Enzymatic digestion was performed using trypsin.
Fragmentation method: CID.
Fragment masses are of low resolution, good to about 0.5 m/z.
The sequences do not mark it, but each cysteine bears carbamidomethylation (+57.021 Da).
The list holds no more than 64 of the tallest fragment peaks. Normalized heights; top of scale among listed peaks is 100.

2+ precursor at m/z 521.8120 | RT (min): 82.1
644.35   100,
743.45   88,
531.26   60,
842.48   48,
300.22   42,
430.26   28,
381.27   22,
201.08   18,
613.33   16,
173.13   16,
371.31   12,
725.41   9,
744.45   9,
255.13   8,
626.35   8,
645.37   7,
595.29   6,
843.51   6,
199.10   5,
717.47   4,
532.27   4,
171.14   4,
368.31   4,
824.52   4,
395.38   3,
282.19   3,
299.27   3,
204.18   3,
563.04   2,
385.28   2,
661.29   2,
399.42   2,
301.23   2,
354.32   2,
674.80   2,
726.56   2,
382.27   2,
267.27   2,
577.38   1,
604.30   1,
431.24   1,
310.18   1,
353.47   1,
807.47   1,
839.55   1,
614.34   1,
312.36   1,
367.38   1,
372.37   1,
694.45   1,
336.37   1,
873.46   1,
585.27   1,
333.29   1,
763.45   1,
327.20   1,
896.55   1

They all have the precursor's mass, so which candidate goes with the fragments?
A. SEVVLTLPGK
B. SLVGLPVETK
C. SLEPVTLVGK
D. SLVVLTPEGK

The answer is D, SLVVLTPEGK.

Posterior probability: 99%
Assignments:
204.18  y2
430.26  y4
531.26  y5
644.35  y6
743.45  y7
842.48  y8
201.08  b2
300.22  b3
399.42  b4
613.33  b6
626.35  y6-H2O
725.41  y7-H2O
824.52  y8-H2O
282.19  b3-H2O
381.27  b4-H2O
595.29  b6-H2O
173.13  a2
371.31  a4
382.27  b4-H2O iso1
431.24  y4 iso1
532.27  y5 iso1
614.34  b6 iso1
645.37  y6 iso1
726.56  y7-H2O iso1
744.45  y7 iso1
843.51  y8 iso1